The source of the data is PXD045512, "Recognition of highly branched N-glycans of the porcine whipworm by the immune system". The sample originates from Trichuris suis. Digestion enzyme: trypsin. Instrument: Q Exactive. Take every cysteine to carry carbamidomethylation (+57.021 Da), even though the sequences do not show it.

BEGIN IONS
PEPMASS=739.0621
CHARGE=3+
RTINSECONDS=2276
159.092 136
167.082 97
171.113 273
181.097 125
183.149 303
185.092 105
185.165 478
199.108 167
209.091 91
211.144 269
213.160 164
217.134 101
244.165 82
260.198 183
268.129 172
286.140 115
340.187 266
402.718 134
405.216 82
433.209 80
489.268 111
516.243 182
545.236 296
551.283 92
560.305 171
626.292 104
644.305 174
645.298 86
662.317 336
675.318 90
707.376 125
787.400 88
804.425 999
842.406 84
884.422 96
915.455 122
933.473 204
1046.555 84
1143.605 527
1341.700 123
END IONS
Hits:
- LVPSTFTQPTPLEPFANDIK - 99%
Mods: none | Elemental formula: C103H159N23O31 | Mass error: +3.3 ppm | Cleavages seen: 10 of 19 | Precursor neutral mass: 2214.164 Da | Order not fixed by the main ion series: L1-V2, P3-Q8, P9-T10, N17-D18, I19-K20
Fragment assignments: 260.198 y2, 489.268 y4, 560.305 y5, 707.376 y6, 804.425 y7, 402.718 y7(2+), 933.473 y8, 1046.555 y9, 1143.605 y10, 1341.700 y12, 213.160 b2, 787.400 y7-17, 915.455 y8-18, 185.165 a2, 167.082 int. PS-18, 171.113 int. PT-28, 181.097 int. PT-18, 183.149 int. PL-28, 185.092 int. PS, 199.108 int. PT, 211.144 int. PL, 268.129 int. PST-18, 286.140 int. PST, 340.187 int. PLE, 433.209 int. PSTF, 545.236 int. PFAND, 662.317 int. PSTFTQ